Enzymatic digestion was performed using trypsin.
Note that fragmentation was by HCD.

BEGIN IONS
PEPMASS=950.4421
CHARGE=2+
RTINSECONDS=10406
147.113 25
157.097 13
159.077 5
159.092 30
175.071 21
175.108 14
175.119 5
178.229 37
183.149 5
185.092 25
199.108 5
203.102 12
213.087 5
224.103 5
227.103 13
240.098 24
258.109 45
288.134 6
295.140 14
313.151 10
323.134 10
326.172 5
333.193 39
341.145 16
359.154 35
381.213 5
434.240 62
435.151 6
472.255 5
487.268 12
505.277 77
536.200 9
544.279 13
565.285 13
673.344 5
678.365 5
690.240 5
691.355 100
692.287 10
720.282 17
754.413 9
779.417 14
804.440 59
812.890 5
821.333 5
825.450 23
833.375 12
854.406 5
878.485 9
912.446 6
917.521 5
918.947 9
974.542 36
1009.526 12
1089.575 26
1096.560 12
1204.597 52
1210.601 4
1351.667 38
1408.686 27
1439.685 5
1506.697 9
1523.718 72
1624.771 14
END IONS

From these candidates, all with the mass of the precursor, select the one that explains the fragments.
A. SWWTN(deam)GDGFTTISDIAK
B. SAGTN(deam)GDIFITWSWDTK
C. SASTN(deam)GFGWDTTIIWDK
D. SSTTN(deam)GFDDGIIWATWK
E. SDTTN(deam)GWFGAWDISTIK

Final answer: D, SSTTN(deam)GFDDGIIWATWK. The matched b and y ions number 1 for A, 2 for B, 3 for C, 16 for D and 1 for E.

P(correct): 99%
Peak assignments: y1 = 147.113, Imm-W = 159.092, b2 = 175.071, internal TT-CO = 175.108, internal TT-H2O = 185.092, internal TT = 203.102, b3-H2O = 258.109, internal TW = 288.134, y2 = 333.193, b4-H2O = 359.154, y3 = 434.240, internal N(deam)GFD = 435.151, internal IWAT = 472.255, y4-H2O = 487.268, y4 = 505.277, y5-H2O = 673.344, y5 = 691.355, y6 = 804.440, y14 2+ = 812.890, y15-H2O 2+ = 854.406, y7 = 917.521, y8 = 974.542, y9 = 1089.575, y10 = 1204.597, y11 = 1351.667, y12 = 1408.686, y13-NH3 = 1506.697, y13 = 1523.718, y14 = 1624.771